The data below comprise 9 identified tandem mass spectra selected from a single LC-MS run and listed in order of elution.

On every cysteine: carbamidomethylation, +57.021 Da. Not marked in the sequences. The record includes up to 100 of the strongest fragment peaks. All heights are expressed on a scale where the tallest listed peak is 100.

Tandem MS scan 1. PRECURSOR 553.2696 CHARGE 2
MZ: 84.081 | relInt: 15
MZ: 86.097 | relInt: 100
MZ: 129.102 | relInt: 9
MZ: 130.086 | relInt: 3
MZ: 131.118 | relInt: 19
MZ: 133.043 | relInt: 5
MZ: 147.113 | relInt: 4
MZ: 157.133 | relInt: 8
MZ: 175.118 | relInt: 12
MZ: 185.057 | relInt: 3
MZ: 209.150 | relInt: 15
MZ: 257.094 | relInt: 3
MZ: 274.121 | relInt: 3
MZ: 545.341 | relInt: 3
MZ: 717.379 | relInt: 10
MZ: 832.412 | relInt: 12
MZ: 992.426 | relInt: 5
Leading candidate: ICDGDELKR
P(correct): 0.99
Other contenders: none found
Molecular formula: C44H76N14O17S
Error: +1.2 ppm
Order not fixed by the main ion series: I1-C2, D3-D5, E6-K8
Annotation: 84.081 is imm. K-NH3 | 86.097 is imm. L/I | 133.043 is imm. C(cam) | 175.118 is y1 | 274.121 is b2 | 545.341 is y4 | 832.412 is y7

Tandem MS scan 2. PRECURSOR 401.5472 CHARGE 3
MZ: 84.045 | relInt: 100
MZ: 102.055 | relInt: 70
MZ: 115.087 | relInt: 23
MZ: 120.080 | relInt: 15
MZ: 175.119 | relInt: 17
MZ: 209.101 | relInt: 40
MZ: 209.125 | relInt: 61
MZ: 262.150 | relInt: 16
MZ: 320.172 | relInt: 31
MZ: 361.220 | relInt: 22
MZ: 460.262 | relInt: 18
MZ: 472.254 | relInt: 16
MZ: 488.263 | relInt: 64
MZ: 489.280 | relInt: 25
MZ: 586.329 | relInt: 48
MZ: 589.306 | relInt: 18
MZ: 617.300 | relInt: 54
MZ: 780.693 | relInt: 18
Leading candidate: RYPAEPQVSR
P(correct): 0.99
Other contenders: none found
Molecular formula: C52H83N17O16
Error: -0.5 ppm
Order not fixed by the main ion series: R1-Y2, P3-A4
Annotation: 84.045 is imm. E-H2O | 102.055 is imm. E | 175.119 is y1 | 262.150 is y2 | 320.172 is b2 | 361.220 is y3 | 472.254 is y4-NH3 | 488.263 is b4 | 489.280 is y4 | 586.329 is y5 | 589.306 is a5 | 617.300 is b5

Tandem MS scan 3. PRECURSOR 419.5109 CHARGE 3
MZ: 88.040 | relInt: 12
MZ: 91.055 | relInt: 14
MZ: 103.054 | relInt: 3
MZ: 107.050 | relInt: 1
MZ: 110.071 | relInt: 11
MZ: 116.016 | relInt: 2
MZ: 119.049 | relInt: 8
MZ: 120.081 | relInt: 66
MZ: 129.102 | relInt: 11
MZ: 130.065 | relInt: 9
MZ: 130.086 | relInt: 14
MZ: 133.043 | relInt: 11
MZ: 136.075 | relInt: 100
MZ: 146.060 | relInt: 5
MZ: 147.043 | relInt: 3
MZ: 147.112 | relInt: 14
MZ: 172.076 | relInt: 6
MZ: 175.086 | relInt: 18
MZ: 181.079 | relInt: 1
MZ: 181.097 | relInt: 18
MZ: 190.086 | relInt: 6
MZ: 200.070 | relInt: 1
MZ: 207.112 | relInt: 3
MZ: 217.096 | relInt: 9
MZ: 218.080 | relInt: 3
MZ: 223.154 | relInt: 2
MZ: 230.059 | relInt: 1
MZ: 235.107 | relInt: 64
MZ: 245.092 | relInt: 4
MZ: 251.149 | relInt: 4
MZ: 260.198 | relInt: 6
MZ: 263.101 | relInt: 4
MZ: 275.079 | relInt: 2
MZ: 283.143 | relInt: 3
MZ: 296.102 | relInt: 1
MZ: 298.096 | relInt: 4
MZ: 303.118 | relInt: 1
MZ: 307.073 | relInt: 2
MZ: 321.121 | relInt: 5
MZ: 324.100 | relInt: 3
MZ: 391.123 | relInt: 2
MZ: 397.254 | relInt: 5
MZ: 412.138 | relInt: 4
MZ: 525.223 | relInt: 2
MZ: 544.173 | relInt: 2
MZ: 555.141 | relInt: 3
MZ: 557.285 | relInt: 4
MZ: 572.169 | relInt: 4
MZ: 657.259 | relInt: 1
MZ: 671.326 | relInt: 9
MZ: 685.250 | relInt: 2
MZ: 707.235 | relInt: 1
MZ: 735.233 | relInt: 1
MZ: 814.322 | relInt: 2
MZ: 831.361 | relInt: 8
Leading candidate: DFYCNCHIK
P(correct): 0.99
Other contenders: none found
Molecular formula: C54H77N15O16S2
Error: -0.4 ppm
Order not fixed by the main ion series: D1-F2
Annotation: 88.040 is a1 | 110.071 is imm. H | 120.081 is imm. F | 129.102 is y1-H2O | 130.086 is y1-NH3 | 133.043 is imm. C(cam) | 136.075 is imm. Y | 147.112 is y1 | 223.154 is internal HI-CO | 235.107 is a2 | 245.092 is b2-H2O | 251.149 is internal HI | 260.198 is y2 | 263.101 is b2 | 275.079 is internal CN | 298.096 is internal CH | 324.100 is internal YC | 397.254 is y3 | 412.138 is internal NCH | 525.223 is internal NCHI | 557.285 is y4 | 572.169 is internal CNCH | 671.326 is y5 | 831.361 is y6

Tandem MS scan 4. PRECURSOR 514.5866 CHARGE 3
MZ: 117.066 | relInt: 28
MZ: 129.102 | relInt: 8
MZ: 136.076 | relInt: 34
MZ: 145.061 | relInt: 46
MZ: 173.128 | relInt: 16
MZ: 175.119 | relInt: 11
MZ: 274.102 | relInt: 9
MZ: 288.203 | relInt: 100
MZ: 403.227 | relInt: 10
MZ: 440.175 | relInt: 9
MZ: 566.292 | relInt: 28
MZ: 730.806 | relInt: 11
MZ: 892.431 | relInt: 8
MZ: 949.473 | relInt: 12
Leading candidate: SGETTVGSGTVYDIR
P(correct): 0.90
Other contenders: none found
Molecular formula: C64H104N18O26
Error: +0.7 ppm
Order not fixed by the main ion series: S1-G2, T4-V11
Annotation: 117.066 is a2 | 136.076 is imm. Y | 145.061 is b2 | 175.119 is y1 | 274.102 is b3 | 288.203 is y2 | 403.227 is y3 | 566.292 is y4 | 949.473 is y9-H2O

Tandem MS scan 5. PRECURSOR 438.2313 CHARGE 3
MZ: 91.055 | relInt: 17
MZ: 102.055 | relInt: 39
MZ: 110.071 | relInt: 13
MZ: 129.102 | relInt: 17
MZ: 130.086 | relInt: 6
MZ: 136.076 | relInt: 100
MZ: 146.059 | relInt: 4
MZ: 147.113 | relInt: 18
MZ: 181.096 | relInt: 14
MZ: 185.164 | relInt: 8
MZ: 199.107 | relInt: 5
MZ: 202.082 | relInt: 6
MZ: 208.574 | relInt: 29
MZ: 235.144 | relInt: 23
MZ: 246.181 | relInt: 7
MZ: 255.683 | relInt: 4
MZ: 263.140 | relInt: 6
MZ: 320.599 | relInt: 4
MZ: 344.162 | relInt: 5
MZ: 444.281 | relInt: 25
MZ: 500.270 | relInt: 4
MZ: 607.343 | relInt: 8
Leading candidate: VYSNIEYPTVK
P(correct): 0.99
Other contenders: none found
Molecular formula: C61H93N13O19
Error: +0.8 ppm
Order not fixed by the main ion series: V1-Y2, S3-E6, P8-T9
Annotation: 102.055 is imm. E | 129.102 is y1-H2O | 130.086 is y1-NH3 | 136.076 is imm. Y | 147.113 is y1 | 181.096 is internal PT-H2O | 199.107 is internal PT | 202.082 is internal SN | 235.144 is a2 | 246.181 is y2 | 263.140 is b2 | 444.281 is y4 | 607.343 is y5

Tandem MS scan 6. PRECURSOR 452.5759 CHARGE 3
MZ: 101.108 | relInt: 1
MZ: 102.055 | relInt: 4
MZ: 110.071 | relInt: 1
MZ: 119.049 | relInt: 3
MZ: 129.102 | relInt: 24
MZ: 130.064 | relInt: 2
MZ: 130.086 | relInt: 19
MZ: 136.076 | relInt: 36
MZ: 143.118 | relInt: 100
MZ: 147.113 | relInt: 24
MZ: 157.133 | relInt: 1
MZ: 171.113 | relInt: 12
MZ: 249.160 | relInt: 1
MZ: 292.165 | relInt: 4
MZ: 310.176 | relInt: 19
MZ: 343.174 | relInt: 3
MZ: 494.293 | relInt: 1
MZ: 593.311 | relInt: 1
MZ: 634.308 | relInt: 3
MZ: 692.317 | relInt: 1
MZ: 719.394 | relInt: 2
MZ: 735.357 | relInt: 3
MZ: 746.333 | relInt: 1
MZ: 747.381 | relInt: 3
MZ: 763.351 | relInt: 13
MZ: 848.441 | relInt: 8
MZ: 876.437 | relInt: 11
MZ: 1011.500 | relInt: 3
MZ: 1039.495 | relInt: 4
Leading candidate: GLEGRWYAIYK
P(correct): 0.90
Other contenders: none found
Molecular formula: C65H94N16O16
Error: +1.8 ppm
Order not fixed by the main ion series: G1-L2, E3-Y7, A8-I9
Annotation: 101.108 is imm. K | 102.055 is imm. E | 129.102 is y1-H2O | 130.086 is y1-NH3 | 136.076 is imm. Y | 143.118 is a2 | 147.113 is y1 | 171.113 is b2 | 292.165 is y2-H2O | 310.176 is y2 | 343.174 is internal EGR | 494.293 is y4 | 593.311 is y9^2

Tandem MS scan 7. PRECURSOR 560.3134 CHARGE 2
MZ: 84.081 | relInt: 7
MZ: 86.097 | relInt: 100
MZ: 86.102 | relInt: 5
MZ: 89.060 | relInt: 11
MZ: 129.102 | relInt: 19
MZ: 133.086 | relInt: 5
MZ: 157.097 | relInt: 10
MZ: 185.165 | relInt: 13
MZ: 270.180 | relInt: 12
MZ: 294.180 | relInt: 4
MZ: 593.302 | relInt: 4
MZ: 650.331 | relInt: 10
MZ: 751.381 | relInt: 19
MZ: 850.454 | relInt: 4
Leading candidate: GVIVTGPAMFK
P(correct): 0.99
Other contenders: none found
Molecular formula: C52H86N12O13S
Error: -3.2 ppm
Order not fixed by the main ion series: G1-V2, P7-M9, F10-K11
Annotation: 84.081 is imm. K-NH3 | 86.097 is imm. L/I | 129.102 is a2 | 157.097 is b2 | 270.180 is b3 | 294.180 is y2 | 593.302 is y5 | 650.331 is y6 | 751.381 is y7 | 850.454 is y8

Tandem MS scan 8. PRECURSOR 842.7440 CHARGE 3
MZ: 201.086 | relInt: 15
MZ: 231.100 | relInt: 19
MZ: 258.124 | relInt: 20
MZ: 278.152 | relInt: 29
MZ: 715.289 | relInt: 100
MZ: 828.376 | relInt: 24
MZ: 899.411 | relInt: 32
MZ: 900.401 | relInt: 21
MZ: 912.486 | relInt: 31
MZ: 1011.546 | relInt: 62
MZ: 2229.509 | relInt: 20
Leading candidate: VIGHYTQLVWAETEAIGCGYMK
P(correct): 0.90
Other contenders: none found
Molecular formula: C114H172N28O33S2
Error: +0.7 ppm
Order not fixed by the main ion series: V1-L8, W10-E14, G17-Y20, M21-K22
Annotation: 201.086 is internal AE | 258.124 is internal WA | 278.152 is y2 | 715.289 is y6 | 828.376 is y7 | 899.411 is y8 | 912.486 is b8 | 1011.546 is b9

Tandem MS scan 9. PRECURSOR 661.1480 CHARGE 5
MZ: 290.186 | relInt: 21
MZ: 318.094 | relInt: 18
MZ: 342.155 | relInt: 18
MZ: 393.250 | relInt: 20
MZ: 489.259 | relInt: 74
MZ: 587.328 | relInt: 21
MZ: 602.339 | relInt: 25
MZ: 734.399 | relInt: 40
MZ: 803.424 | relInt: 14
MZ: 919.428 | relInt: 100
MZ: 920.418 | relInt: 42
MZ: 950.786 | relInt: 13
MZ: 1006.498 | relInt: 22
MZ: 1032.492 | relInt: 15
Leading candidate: GRQFLSDDIVNKFTGYLKNVGSQFGHFVK
P(correct): 0.90
Other contenders: none found
Molecular formula: C152H229N41O42
Error: -0.2 ppm
Order not fixed by the main ion series: G1-F4, S6-D8, V10-V20, G21-Q23, G25-H26, F27-K29
Annotation: 318.094 is internal SDD | 342.155 is internal FGH | 393.250 is y3 | 489.259 is b4 | 587.328 is y5 | 602.339 is b5 | 734.399 is y6 | 803.424 is y14-H2O^2 | 919.428 is b8 | 1006.498 is y9 | 1032.492 is b9

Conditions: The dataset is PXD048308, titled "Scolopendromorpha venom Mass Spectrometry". About 5 ug whole venom digested with an all-in-one trypsin kit, spiked with digested E. coli standard proteins; nanoLC C18 60 min gradient, Q Exactive HF data-dependent top-20 HCD, positive mode. The sample: organism: Hemiscolopendra marginata; material: whole venom; extract: tryptic digest with spiked E. coli protein standards. Cleavage enzyme: trypsin. Instrument: Q Exactive HF.